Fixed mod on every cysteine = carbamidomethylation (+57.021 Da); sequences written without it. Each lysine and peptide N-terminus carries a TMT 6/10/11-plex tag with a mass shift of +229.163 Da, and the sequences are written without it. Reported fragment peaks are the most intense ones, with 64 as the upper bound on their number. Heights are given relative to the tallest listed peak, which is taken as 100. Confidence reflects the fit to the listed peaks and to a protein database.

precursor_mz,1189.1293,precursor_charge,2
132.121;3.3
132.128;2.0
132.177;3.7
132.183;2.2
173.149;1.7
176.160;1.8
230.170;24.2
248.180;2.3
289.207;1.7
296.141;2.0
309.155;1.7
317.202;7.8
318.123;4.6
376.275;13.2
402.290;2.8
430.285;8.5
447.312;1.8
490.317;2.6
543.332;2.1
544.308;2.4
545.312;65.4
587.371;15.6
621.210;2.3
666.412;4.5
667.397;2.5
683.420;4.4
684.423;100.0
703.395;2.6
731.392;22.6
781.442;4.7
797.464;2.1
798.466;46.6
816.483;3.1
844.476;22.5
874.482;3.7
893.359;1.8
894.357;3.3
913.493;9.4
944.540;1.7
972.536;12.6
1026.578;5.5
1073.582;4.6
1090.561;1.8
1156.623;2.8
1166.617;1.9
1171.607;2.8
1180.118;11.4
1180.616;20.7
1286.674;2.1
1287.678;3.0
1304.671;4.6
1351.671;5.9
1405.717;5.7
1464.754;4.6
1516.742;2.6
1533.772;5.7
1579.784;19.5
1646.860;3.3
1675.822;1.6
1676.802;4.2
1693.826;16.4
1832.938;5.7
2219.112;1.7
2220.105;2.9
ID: SLDWIQTDYLDNPPNK
Match confidence: confident
Mods: only the fixed ones
Formula: C102[13C]8H167N23[15N]2O33
Precursor error: +3.1 ppm
Matched intensity: 88%
Backbone bonds with an ion: 14 of 15
Fragment matches:
  230.170 tag ion
  289.207 a1
  309.155 NPP internal
  317.202 b1
  376.275 y1
  402.290 a2
  430.285 b2
  490.317 y2
  545.312 b3
  587.371 y3
  666.412 y4-18
  667.397 y4-17
  684.423 y4
  703.395 a4
  731.392 b4
  781.442 y5-17
  798.466 y5
  816.483 a5
  844.476 b5
  913.493 y6
  944.540 a6
  972.536 b6
  1026.578 y7
  1073.582 b7
  1180.118 precursor-18^2
  1180.616 precursor-17^2
  1304.671 y9
  1351.671 b9
  1405.717 y10
  1464.754 b10
  1516.742 y11-17
  1533.772 y11
  1579.784 b11
  1646.860 y12
  1675.822 b12-18
  1676.802 b12-17
  1693.826 b12
  1832.938 y13

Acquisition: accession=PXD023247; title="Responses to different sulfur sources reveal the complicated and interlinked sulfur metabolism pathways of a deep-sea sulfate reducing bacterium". Taxon: Oceanidesulfovibrio marinus. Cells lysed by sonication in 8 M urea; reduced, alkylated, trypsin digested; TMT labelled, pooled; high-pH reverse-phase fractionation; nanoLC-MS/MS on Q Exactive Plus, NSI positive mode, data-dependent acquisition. Conditions of this sample: run type: fraction series; strain: CS1; material: cells. The proteins underwent trypsin digestion. Acquisition details: instrument Q Exactive Plus, fragmentation HCD.